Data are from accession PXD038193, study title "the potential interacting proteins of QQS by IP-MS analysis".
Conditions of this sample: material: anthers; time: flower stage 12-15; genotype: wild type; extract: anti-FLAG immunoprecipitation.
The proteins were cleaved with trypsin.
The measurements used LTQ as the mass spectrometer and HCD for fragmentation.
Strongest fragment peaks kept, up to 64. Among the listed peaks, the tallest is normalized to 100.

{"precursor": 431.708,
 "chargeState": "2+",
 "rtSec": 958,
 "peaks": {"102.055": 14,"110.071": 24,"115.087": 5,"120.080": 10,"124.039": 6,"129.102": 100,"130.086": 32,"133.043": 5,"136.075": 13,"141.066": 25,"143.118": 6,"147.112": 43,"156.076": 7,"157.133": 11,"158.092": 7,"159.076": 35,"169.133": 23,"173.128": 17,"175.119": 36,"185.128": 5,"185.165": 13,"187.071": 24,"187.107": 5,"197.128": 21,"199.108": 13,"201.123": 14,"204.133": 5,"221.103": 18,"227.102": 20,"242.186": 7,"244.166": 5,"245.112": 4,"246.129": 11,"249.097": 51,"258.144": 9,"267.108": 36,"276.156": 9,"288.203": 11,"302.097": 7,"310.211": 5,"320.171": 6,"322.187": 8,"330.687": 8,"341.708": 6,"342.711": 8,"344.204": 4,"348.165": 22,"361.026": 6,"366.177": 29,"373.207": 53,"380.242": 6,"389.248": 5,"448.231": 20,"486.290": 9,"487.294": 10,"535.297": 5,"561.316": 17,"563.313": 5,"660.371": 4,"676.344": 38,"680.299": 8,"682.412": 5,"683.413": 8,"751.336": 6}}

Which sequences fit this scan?
GEDLC[Carbamidomethyl]LR (98%)

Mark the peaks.
102.055 [E immonium], 133.043 [C(cam) immonium], 158.092 [y1-NH3], 159.076 [a2], 175.119 [y1], 187.071 [b2], 288.203 [y2], 302.097 [b3], 448.231 [y3], 561.316 [y4], 676.344 [y5]
Probably mixed in: EHVIKPVIPEK/3 at m/z 430.26, with 147.112 [y1], 267.108 [b2], 276.156 [y2], 366.177 [b3], 373.207 [y3], 486.290 [y4], 682.412 [y6]